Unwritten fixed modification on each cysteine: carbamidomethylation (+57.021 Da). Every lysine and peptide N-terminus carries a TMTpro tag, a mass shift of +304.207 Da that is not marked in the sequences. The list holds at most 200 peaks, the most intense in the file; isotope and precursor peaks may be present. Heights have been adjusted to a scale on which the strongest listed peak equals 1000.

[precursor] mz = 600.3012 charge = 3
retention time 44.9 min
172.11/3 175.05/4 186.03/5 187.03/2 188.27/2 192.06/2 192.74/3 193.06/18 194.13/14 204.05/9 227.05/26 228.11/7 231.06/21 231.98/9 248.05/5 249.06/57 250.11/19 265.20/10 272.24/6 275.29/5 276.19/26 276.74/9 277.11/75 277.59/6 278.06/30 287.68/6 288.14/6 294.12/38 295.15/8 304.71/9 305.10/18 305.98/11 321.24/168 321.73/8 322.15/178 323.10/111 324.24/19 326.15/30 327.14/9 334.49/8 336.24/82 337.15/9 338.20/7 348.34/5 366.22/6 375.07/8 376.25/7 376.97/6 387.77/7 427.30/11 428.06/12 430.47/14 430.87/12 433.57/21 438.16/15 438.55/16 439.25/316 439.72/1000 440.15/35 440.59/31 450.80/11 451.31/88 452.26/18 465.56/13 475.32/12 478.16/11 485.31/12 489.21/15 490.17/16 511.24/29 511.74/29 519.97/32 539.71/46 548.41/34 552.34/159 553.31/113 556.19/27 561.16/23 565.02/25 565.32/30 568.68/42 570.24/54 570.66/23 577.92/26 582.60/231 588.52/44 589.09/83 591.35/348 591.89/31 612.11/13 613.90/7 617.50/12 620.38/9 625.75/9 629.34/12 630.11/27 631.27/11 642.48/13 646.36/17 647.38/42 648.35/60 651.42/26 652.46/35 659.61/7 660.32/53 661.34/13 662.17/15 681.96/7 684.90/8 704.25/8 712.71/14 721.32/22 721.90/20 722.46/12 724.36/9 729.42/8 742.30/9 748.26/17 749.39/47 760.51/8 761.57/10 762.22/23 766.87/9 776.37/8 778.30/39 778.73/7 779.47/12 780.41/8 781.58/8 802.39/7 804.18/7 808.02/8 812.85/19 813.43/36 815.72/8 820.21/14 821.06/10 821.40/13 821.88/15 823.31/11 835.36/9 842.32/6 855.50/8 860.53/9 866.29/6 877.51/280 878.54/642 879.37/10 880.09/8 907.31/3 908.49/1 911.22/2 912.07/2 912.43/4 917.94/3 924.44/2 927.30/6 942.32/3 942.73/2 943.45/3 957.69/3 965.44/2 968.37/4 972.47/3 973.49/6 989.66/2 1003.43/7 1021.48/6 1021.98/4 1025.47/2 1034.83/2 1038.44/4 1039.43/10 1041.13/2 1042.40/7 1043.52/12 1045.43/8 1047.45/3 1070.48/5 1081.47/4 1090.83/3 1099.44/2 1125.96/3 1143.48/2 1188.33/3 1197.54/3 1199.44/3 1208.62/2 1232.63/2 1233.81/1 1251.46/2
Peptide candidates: {"EGTEGPYTGNGGSIR": "high, 85%", "EGTEGPYTGNGGSLR": "very low, 5%"}
Leucine and isoleucine cannot be told apart here.
PTMs: only the fixed ones
Explained intensity: 7%
Residues whose order the peaks leave open: E1-E4, P6-Y7, G9-R15
Labelled peaks (best match):
322.15: y7-NH3++ or y7-H2O++
570.24: b8++
660.32: y7
539.71: y11++
778.30: b5
519.97: b7++
721.32: b4
661.34: y7 M+1

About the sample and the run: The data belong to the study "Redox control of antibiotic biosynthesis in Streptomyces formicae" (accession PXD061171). The biological material was derived from Streptomyces formicae. Recorded for this sample: material: whole-cell biomass; medium: SFM agar; time: 5 days growth. The proteins had been digested by trypsin. Acquisition details: instrument Orbitrap Eclipse, fragmentation CID. Fragment m/z values are accurate only to about 0.5.